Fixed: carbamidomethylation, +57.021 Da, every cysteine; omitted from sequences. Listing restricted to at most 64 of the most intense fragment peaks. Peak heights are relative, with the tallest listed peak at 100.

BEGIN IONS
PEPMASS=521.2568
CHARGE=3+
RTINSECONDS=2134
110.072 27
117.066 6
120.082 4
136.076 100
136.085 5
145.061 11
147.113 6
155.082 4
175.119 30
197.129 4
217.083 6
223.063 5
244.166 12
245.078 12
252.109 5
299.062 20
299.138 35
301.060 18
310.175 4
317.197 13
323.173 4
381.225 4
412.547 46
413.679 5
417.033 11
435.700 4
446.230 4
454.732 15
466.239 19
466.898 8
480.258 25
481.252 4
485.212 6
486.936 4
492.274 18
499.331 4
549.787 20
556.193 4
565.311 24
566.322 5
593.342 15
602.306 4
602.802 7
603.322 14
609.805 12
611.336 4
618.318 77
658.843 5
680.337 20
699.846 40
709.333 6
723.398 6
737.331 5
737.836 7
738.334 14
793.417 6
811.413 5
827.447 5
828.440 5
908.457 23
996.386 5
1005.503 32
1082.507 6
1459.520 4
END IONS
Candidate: YYHDRYALYAAR
Match probability: 0.99
Other contenders: none close
Mods: none; Formula: C73H100N20O19; Calculated monoisotopic mass: 1560.7474 Da; Precursor mass error: +0.8 ppm; Share of listed intensity explained: 53%; Cleavages seen: 9 of 11; Observed mass: 1560.749 Da
Assigned peaks: 110.072 imm(H) | 136.076 imm(Y) | 175.119 y1 | 299.138 a2 | 317.197 y3 | 412.547 y10(3+) | 480.258 y4 | 485.212 b7(2+) | 492.274 y8(2+) | 549.787 y9(2+) | 593.342 y5 | 609.805 y10-NH3(2+) | 618.318 y10(2+) | 699.846 y11(2+) | 827.447 y7 | 1082.507 b8

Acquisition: Origin (species): Homo sapiens. Conditions of this sample: strain: U2OS; extract: His10-SUMO-2 conjugate purification (denaturing). Digest: trypsin. Fragmentation mode: HCD.